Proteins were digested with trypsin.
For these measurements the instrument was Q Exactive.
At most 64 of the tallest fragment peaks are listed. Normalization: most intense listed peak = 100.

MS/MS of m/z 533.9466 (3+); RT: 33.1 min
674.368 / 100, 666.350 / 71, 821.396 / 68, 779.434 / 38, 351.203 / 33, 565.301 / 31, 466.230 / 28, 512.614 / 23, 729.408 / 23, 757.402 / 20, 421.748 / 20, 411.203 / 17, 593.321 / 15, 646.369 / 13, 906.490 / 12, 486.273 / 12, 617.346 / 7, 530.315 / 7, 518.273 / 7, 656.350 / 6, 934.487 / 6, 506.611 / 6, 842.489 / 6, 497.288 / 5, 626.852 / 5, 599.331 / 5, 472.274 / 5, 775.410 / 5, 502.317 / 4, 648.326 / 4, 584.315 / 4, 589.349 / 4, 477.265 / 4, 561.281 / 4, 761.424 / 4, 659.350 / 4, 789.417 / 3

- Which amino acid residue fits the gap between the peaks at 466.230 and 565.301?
  Observed 99.071, residue mass 99.068, matched to valine (V).

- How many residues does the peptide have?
  The peptide is 14 residues long.

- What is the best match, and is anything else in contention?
  LRPYSGM[Oxidation]ITVDFGK (very high, 99%)

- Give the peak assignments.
  351.203: y3+
411.203: b7++
466.230: y4+
502.317: a4+
512.614: parent-CH4SO+++
518.273: b9++
530.315: b4+
565.301: y5+
589.349: a5+
599.331: b5-H2O+
617.346: b5+
646.369: a6+
656.350: b6-H2O+
666.350: y6+
674.368: b6+
757.402: b7-CH4SO+
761.424: y7-H2O+
779.434: y7+
821.396: b7+
906.490: a8+
934.487: b8+

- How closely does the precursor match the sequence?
  Calculation gives m/z 533.9448, hence an error of +3.3 ppm.

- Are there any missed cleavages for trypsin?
  No missed cleavages.

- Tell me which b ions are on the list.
  b4, b5, b6, b7, b8 and b9.

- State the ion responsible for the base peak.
  At m/z 674.368: b6+, corresponding to the first 6 residues (LRPYSG), charge 1+.